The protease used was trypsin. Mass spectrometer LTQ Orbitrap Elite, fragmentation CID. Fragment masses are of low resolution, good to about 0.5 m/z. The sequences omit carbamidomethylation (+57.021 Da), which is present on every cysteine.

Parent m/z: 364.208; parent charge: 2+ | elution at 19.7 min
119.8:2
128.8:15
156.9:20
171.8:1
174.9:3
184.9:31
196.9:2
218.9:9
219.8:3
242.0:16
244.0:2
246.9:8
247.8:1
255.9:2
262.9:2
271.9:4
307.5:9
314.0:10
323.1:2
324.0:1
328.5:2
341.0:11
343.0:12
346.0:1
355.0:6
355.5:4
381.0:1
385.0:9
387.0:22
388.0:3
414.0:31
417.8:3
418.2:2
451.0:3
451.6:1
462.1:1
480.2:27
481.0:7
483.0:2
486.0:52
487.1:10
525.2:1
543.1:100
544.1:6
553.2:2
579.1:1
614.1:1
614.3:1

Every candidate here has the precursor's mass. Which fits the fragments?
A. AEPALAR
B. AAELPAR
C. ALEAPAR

Choose C, ALEAPAR. Matches among the b and y ions: 3 for A, 6 for B and 10 for C.

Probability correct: 0.95
Annotation:
a(2) or y(1)-H2O: 156.9
y(1): 174.9
b(2): 184.9
y(5)^2: 271.9
b(3): 314.0
y(6)^2: 328.5
y(3): 343.0
precursor-H2O^2: 355.0
b(4): 385.0
y(4): 414.0
y(5): 543.1
y(5)+i: 544.1